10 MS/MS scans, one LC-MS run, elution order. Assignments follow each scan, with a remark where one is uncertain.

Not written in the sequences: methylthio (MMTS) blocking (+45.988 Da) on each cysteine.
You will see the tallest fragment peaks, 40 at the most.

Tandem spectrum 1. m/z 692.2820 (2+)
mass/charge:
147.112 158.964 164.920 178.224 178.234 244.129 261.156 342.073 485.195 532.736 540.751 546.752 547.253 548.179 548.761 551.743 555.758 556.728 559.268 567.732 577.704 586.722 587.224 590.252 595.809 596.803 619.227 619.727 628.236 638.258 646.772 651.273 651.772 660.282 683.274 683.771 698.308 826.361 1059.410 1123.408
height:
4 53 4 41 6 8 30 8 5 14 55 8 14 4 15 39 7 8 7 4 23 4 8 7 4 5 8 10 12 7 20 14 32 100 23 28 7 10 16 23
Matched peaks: 147.11 = y1, 244.13 = y2-17, 261.16 = y2, 485.20 = y4, 532.74 = y9^2, 590.25 = y10^2, 619.23 = b11^2, 619.73 = b11^2 M+1, 660.28 = prec-64^2, 683.27 = prec-18^2, 683.77 = prec-17^2, 698.31 = y6, 826.36 = y7, 1059.41 = b10-64, 1123.41 = b10
Possible sequences: {"M(ox)GDTHQNVSDNK, carrying a sodium ion in place of a proton (+21.982 Da) at an undetermined site": "90%"}

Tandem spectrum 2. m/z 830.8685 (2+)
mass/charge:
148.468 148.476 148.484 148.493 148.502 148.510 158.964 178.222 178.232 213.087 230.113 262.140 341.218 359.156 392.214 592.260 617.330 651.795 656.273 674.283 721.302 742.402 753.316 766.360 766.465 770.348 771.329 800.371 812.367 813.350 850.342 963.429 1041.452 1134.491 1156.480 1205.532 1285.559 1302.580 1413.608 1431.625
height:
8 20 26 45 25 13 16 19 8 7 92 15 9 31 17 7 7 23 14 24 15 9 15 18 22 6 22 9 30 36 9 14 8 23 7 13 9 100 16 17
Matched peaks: 213.09 = b2-17, 230.11 = b2, 262.14 = y2, 359.16 = b3, 592.26 = y5, 651.80 = y12^2, 721.30 = y6, 850.34 = y7, 963.43 = y8, 1134.49 = y10, 1205.53 = y11, 1285.56 = y12-17, 1302.58 = y12, 1413.61 = y13-18, 1431.63 = y13
Possible sequences: {"TQEPAGNLEENTN(deam)DK": "85%", "TQEPAGNLEEN(deam)TNDK": "15%"}
The peaks do not settle the modification site.
Cleavages seen: 9 of 14
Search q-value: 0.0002
Order not fixed by the main ion series: T1-Q2, G6-N7, N11-N13, D14-K15

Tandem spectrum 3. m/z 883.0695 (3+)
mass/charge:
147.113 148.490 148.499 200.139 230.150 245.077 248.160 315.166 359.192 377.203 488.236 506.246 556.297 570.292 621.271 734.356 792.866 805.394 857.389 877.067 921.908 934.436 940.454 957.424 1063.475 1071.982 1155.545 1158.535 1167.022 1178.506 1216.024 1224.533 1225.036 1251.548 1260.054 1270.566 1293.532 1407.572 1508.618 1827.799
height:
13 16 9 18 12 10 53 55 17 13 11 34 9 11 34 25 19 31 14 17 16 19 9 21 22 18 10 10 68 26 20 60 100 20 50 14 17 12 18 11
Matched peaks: 147.11 = y1, 200.14 = b2, 230.15 = y2-18, 245.08 = DE internal, 248.16 = y2, 315.17 = b3, 359.19 = y3-18, 377.20 = y3, 488.24 = y4-18, 506.25 = y4, 570.29 = b11^2, 621.27 = y5, 734.36 = y6, 792.87 = b15^2, 805.39 = y7, 857.39 = b16^2, 877.07 = prec-18^3, 921.91 = b17^2, 934.44 = y8, 957.42 = b18^2, 1063.48 = y9, 1167.02 = y21^2, 1178.51 = y10, 1216.02 = y22-17^2, 1224.53 = y22^2, 1225.04 = y22^2 M+1, 1251.55 = y23-17^2, 1260.05 = y23^2, 1293.53 = y11, 1407.57 = y12, 1508.62 = y13
Possible sequences: {"KAN(deam)GNARPETVTNDDEEALDEETK": "98%"}
Cleavages seen: 16 of 23
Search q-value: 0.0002
Order not fixed by the main ion series: G4-V11

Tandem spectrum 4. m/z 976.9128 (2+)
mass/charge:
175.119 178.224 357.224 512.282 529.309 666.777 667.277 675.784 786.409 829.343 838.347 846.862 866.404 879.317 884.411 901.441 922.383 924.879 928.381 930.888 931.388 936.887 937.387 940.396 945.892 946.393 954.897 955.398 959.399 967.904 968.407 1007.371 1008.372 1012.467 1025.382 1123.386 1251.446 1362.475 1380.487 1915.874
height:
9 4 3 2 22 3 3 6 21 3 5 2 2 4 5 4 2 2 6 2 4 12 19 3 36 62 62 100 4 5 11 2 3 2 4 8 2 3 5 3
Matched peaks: 175.12 = y1, 357.22 = y3-18, 512.28 = y5-17, 529.31 = y5, 786.41 = y8, 884.41 = y9-17, 901.44 = y9, 924.88 = y18-17^2, 967.90 = prec-18^2, 968.41 = prec-17^2, 1012.47 = y10-18
Possible sequences: {"SENVEGTPAEDGAEPGSLR with a calcium ion in place of two protons (+37.947 Da); the site is not settled": "40%"}

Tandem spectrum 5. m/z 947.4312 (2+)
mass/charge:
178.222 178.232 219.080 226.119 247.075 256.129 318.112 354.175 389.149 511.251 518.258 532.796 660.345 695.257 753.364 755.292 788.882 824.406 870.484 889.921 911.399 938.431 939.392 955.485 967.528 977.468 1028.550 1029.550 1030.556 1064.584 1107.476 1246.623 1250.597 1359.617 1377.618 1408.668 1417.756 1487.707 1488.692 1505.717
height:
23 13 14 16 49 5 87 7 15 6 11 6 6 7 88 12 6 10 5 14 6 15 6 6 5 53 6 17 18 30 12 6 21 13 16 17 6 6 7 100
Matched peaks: none
Possible sequences: not identified

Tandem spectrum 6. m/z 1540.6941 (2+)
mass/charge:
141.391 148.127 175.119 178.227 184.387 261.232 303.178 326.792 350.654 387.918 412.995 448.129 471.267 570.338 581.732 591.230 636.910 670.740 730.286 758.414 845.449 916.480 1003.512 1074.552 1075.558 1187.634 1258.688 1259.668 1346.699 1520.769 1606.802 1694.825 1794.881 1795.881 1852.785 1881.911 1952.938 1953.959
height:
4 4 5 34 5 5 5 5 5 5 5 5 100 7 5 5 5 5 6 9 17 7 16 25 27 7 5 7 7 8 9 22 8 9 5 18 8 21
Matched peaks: 175.12 = y1, 303.18 = y3, 448.13 = b5-18, 471.27 = y5, 570.34 = y6, 758.41 = y8, 845.45 = y9, 916.48 = y10, 1003.51 = y11, 1074.55 = y12, 1075.56 = y12 M+1, 1187.63 = y13, 1606.80 = y18, 1794.88 = y20, 1795.88 = y20 M+1, 1881.91 = y21, 1952.94 = y22
Possible sequences: {"AGCSTITDSSSAASTSSSSSAIASASSTVPAGAR via the M+1 peak": "90%"}
Cleavages seen: 14 of 33
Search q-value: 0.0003
Order not fixed by the main ion series: A1-A12, T15-S16, S17-A21, S27-T28, P30-A31, G32-A33

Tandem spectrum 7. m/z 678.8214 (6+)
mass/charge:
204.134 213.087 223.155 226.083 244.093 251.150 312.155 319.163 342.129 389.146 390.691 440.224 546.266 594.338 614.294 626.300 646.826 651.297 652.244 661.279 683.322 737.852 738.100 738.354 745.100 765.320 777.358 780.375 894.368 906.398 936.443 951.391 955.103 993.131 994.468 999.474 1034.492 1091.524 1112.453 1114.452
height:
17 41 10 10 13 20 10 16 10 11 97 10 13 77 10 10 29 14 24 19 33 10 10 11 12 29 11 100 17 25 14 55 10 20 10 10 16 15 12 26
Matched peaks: 213.09 = PD internal, 223.16 = a2, 226.08 = NE-18 internal, 244.09 = NE internal, 251.15 = b2, 312.16 = PDV internal, 342.13 = PED internal, 390.69 = y7^2, 440.22 = y8^2, 546.27 = y10^2, 614.29 = b5, 626.30 = y5, 683.32 = y6, 777.36 = b6, 780.38 = y7, 906.40 = b7, 955.10 = b24^3, 994.47 = y9, 1034.49 = b8, 1091.52 = y10
Possible sequences: {"HLESFYEKPPPGFIKEDETKPEDCIPDVPGNEHAR via the M+1 peak": "90%"}
Cleavages seen: 12 of 34
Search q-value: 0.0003
Order not fixed by the main ion series: H1-L2, E3-F5, P9-C24, N31-R35

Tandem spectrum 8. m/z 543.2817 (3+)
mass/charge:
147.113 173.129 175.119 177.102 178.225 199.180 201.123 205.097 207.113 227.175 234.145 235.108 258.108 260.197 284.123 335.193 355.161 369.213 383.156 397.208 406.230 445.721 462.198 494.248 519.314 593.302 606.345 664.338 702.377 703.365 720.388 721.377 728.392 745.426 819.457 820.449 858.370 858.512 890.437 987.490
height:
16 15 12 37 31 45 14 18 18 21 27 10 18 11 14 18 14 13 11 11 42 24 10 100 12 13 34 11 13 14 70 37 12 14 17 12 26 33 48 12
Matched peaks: 147.11 = y1, 173.13 = IS-28 internal, 177.10 = a2, 201.12 = IS internal, 205.10 = b2, 207.11 = SF-28 internal, 234.15 = y2, 235.11 = SF internal, 258.11 = QQ(deam) internal, 335.19 = y3, 406.23 = y4, 462.20 = b4, 519.31 = y5, 606.35 = y6, 702.38 = y7-18, 703.37 = y7-17, 720.39 = y7, 819.46 = y8, 890.44 = b8-18
Possible sequences: {"GFQQ(deam)ISFVNSIATSK": "55%", "GFQ(deam)QISFVNSIATSK": "40%"}
The peaks do not settle the modification site.

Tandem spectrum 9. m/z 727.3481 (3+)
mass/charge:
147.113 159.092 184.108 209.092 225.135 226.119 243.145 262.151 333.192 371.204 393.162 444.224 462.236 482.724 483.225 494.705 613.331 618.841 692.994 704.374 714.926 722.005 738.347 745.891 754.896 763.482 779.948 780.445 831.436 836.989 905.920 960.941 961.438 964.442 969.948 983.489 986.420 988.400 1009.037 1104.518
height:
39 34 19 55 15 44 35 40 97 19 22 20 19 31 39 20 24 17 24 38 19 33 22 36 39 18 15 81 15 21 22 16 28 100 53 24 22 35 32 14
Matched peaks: 147.11 = y1, 159.09 = immonium W, 225.14 = b2-18, 226.12 = b2-17, 243.15 = b2, 333.19 = y2, 371.20 = b3, 444.22 = y3-18, 462.24 = y3, 483.23 = b4-17, 613.33 = b5, 738.35 = y5, 831.44 = b7, 960.94 = y15-17^2, 961.44 = y15-17^2 M+1, 986.42 = y7
Possible sequences: {"NKQEIAFYSLPEFEEWK with a sodium ion in place of a proton (+21.982 Da) (unlocalised)": "90%"}

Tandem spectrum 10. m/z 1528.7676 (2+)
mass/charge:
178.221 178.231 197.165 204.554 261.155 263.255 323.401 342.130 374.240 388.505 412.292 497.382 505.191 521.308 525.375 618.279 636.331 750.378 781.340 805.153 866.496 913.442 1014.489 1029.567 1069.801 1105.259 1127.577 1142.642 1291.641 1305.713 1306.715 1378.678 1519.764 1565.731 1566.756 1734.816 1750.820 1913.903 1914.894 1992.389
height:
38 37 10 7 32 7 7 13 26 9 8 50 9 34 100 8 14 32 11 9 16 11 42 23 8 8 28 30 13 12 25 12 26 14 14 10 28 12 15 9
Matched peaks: 261.16 = y2, 342.13 = PED internal, 374.24 = y3, 412.29 = b4, 497.38 = a5, 505.19 = PEDY internal, 521.31 = y4, 525.38 = b5, 618.28 = PEDYL internal, 636.33 = y5, 750.38 = y6, 781.34 = PEDYLY internal, 866.50 = b8, 913.44 = y7, 1014.49 = y8, 1029.57 = b9, 1127.58 = y9, 1142.64 = b10, 1305.71 = b11, 1306.72 = b11 M+1, 1519.76 = prec-17^2, 1565.73 = y13, 1750.82 = y15, 1913.90 = y16, 1914.89 = y16 M+1
Possible sequences: {"KLLGLPEDYLYGQSTSYLTYNDFINK via the M+1 peak": "99%"}
Cleavages seen: 15 of 25
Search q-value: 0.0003
Order not fixed by the main ion series: K1-G4, P6-D8, G12-Q13, S14-Y17, N25-K26

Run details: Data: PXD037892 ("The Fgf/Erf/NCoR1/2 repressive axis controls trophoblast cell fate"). This one is from Mus musculus. The study asks how Fgf/Erk signalling inhibition in mouse trophoblast stem cells turns the repressor Erf into a partner of the NCoR1/2 co-repressor complex to drive differentiation. Flag-tagged Erf or Tbl1x was pulled down from nuclear extracts of PD0325901-treated cells and interactors were identified by mass spectrometry. These two runs are Tbl1x-3xFlag pull-downs after PD treatment. Sample conditions: strain: TSGFP trophoblast stem cell line; material: trophoblast stem cells; genotype: Tbl1x-3xFlag overexpression; treatment: PD0325901; dose: 3 µM; extract: anti-FLAG co-immunoprecipitation of nuclear extract, on-bead digest; method: Orbitrap Fusion Lumos. Digestion enzyme: trypsin. MS2 fragmentation method: HCD.